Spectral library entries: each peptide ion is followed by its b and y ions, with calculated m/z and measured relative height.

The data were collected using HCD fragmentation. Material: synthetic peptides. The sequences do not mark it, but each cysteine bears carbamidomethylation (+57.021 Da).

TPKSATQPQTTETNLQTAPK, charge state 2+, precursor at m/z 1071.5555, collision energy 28
199.108 30 b2
244.166 290 y2
315.203 90 y3
327.203 140 b3
414.235 70 b4
416.250 110 y4
485.272 150 b5
544.309 60 y5
586.320 140 b6
657.393 30 y6
714.378 999 b7
872.484 70 y8
939.489 20 b9
949.976 110 b18^2
972.505 669 y18^2
1001.526 40 y9
1021.032 120 y19^2
1102.574 90 y10
1141.585 20 b11
1203.622 40 y11
1428.733 739 y13

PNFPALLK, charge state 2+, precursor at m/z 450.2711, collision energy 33
147.113 410 y1
212.103 999 b2
260.197 310 y2
271.189 70 y5^2
359.171 340 b3
373.281 190 y3
444.318 140 y4
456.224 30 b4
527.261 190 b5
541.371 919 y5
640.345 130 b6
688.439 400 y6
802.482 380 y7

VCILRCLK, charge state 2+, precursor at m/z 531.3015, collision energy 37
147.113 230 y1
260.106 599 b2
260.197 50 y2
373.190 80 b3
401.752 70 y6^2
420.228 110 y3
481.767 769 y7^2
576.329 230 y4
642.376 110 b5
689.413 669 y5
802.497 999 y6
915.490 70 b7
962.527 699 y7

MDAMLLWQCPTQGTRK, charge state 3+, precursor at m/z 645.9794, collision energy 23
147.113 10 y1
247.075 360 b2
318.112 380 b3
394.225 30 y7^2
449.152 100 b4
461.283 20 y4
474.240 60 y8^2
538.269 150 y9^2
562.236 110 b5
589.342 20 y5
631.309 849 y10^2
675.320 90 b6
687.851 949 y11^2
744.393 939 y12^2
787.442 70 y7
809.913 519 y13^2
845.432 999 y14^2
861.400 20 b7
902.945 889 y15^2
947.473 50 y8
1261.611 20 y10

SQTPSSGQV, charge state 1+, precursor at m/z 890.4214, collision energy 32
216.098 110 b2
246.145 30 y2
317.146 90 b3
390.198 60 y4
477.230 50 y5
574.283 999 y6
675.331 250 y7
773.342 50 b8

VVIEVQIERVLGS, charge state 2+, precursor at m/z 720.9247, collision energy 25
106.050 20 y1
163.071 60 y2
199.144 460 b2
276.155 120 y3
312.228 160 b3
375.224 40 y4
441.271 330 b4
500.793 30 y9^2
531.325 130 y5
533.816 999 b9^2
540.339 160 b5
583.351 470 b10^2
621.856 110 y11^2
639.893 60 b11^2
660.367 210 y6
668.398 170 b6
773.452 210 y7
781.482 70 b7
901.510 370 y8
910.524 30 b8
1000.579 230 y9
1066.625 110 b9
1129.621 220 y10
1165.694 340 b10
1242.705 190 y11
1278.778 40 b11

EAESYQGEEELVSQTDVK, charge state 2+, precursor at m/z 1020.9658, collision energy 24
147.113 70 y1
201.087 70 b2
246.181 100 y2
330.130 100 b3
361.208 90 y3
417.162 70 b4
462.256 170 y4
580.225 90 b5
590.314 110 y5
677.346 999 y6
708.284 160 b6
731.357 40 y13^2
765.305 40 b7
776.415 290 y7
812.889 70 y14^2
856.405 40 y15^2
889.499 170 y8
894.348 60 b8
920.926 40 y16^2
1018.542 160 y9
1023.390 40 b9
1147.584 200 y10
1152.433 60 b10
1265.517 80 b11
1276.627 110 y11
1333.648 629 y12
1364.585 130 b12
1451.617 20 b13
1461.707 240 y13
1624.770 80 y14
1680.724 10 b15
1711.802 60 y15
1795.750 10 b16

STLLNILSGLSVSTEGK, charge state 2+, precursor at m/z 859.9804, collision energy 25
189.087 30 b2
204.134 90 y2
302.171 200 b3
333.177 40 y3
415.255 160 b4
434.225 80 y4
521.257 240 y5
529.298 170 b5
620.325 90 y6
642.382 380 b6
707.357 280 y7
709.398 40 y14^2
755.466 110 b7
765.940 30 y15^2
820.441 90 y8
842.498 100 b8
877.463 529 y9
899.520 30 b9
964.495 839 y10
1012.604 70 b10
1077.579 999 y11
1099.636 30 b11
1190.663 230 y12
1198.704 10 b12
1304.706 360 y13
1417.790 70 y14